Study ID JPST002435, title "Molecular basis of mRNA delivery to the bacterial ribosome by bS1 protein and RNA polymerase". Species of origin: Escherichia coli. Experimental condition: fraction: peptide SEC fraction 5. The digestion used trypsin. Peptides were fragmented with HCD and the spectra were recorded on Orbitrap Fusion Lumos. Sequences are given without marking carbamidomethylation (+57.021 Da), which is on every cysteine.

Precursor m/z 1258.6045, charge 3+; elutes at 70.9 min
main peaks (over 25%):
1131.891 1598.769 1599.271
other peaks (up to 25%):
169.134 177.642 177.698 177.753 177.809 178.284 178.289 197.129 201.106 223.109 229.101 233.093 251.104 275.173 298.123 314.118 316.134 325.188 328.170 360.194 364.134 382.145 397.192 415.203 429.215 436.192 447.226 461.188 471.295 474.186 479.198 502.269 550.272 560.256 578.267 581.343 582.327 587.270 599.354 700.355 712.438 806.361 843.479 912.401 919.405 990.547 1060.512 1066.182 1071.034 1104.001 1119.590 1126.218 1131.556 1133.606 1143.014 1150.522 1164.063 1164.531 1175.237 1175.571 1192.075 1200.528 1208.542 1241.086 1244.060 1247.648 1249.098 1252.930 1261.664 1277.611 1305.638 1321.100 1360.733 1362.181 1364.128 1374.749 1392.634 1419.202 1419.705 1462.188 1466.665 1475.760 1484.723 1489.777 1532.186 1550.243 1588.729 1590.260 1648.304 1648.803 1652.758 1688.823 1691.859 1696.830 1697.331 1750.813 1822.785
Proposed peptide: YSMPVPMMNIINGGEHADNNVDIQE(me)FMIQPVGAK (fairly confident)
Modified residues: methylation on E25 | Share of listed intensity explained: 82% | Source protein: Enolase (eno, P0A6Q1) | Position in protein: 144-177 | Taxon: Escherichia coli | Precursor neutral mass: 3772.792 Da
Fragment ions:
1599.271	y29++ isotope
1598.769	y29++
1131.891	y31+++ isotope
471.295	y5
1697.331	y31++ isotope
1175.571	y32+++ isotope
578.267	b5
1131.556	y31+++
169.134	internal PV-CO
364.134	b3-H2O
1696.830	y31++
1419.705	y26++ isotope
599.354	y6
990.547	y9
843.479	y8
560.256	b5-H2O
251.104	b2
479.198	b4
1305.638	y24++
328.170	internal MPV
197.129	internal PV
275.173	y3
1175.237	y32+++
550.272	a5
1261.664	y11
1648.803	y30++ isotope
1252.930	parent-NH3+++
1590.260	y29-NH3++
582.327	y6-NH3
1489.777	y13
1249.098	y23++
712.438	y7
1419.202	y26++
1133.606	y10
1192.075	y22++
587.270	internal PMMNI
1374.749	y12
1484.723	y27++
233.093	b2-H2O
474.186	internal PMMN
229.101	internal MP
382.145	b3
201.106	internal MP-CO
223.109	a2
1362.181	y25++
1550.243	y28++
415.203	internal SMPV
1648.304	y30++
1200.528	b22++
700.355	internal PMMNII
1392.634	b25++
1277.611	b11
298.123	internal SMP-H2O
461.188	b4-H2O
325.188	internal QPV
1143.014	b21++
806.361	b7
316.134	internal SMP
1164.531	b10
1321.100	b24++